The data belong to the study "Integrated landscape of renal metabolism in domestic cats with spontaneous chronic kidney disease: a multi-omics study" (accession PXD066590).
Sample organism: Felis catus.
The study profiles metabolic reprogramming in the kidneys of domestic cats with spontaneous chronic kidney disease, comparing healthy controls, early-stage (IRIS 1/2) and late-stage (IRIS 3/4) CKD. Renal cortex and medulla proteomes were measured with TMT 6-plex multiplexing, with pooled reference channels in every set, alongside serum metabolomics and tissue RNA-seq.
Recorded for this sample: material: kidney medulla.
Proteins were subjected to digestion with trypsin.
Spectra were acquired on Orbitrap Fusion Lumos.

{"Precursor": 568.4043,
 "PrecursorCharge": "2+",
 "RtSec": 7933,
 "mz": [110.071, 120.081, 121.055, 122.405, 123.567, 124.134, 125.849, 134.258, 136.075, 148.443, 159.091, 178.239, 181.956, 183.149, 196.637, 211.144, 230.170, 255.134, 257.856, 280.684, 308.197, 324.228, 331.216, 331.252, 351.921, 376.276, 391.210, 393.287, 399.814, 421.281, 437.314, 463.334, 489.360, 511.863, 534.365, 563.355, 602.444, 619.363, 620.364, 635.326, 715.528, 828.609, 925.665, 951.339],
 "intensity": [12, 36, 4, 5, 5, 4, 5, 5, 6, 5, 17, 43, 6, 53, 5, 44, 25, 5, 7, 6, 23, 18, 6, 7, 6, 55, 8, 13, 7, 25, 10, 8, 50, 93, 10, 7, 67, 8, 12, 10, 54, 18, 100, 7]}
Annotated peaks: y1 (376.276), y2 (489.360), y3 (602.444), y4 (715.528), y5 (828.609), y6 (925.665), y6++ (463.334), y7++ (511.863), b2 (211.144), b3 (308.197), b4 (421.281), b5 (534.365), a2 (183.149), a4 (393.287), PLI internal (324.228), PLIL internal (437.314), whole tag (230.170)
Peptide call: LPPLILLK(+229.16), 99%
Mods: a TMT 6/10/11-plex tag on K8 | Theoretical neutral mass: 1134.7943 Da | Mass error: -0.2 ppm | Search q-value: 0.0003 | Precursor neutral mass: 1134.794 Da | Order not shown by the fragments: none